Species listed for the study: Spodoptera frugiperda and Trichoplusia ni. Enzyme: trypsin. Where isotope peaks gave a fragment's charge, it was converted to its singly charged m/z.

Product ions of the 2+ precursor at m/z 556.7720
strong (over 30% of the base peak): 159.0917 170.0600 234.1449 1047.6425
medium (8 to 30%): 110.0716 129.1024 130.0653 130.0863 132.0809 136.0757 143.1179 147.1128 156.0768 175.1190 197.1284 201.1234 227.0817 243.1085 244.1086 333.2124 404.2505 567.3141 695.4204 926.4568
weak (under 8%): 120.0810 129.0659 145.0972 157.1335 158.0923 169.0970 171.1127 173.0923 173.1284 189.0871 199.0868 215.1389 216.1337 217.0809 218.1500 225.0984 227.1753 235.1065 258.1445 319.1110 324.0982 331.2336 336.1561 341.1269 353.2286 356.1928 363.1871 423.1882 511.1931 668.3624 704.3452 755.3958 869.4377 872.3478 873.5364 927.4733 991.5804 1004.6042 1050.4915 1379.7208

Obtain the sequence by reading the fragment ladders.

For the precursor at m/z 556.7720 in charge state 2+, the neutral mass is 1111.529 Da.

y series, C-terminal residue first, counted from water plus a proton (19.018):
y1 147.1128: +128.0950 = K
y2 234.1449: +87.0321 = S
y3 333.2124: +99.0675 = V
y4 404.2505: +71.0381 = A
y5 567.3141: +163.0636 = Y
y6 668.3624: +101.0483 = T
y7 755.3958: +87.0334 = S
y8 869.4377: +114.0419 = N
y9 926.4568: +57.0191 = G
Beyond the last y ion, up to the whole peptide (MH+): 186.08 = W

This spectrum was matched to WGNSTYAVSK, which has a computed mass of 1111.530 Da.

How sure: 0.99
Matched peaks: 159.0917 W immonium; 234.1449 y2; 129.1024 y1-H2O; 147.1128 y1; 130.0863 y1-NH3; 136.0757 Y immonium; 333.2124 y3; 404.2505 y4; 926.4568 y9; 567.3141 y5; 244.1086 b2; 216.1337 y2-H2O; 755.3958 y7; 341.1269 b3-NH3; 668.3624 y6; 869.4377 y8; 423.1882 internal STYA; 336.1561 internal TYA; 258.1445 internal AVS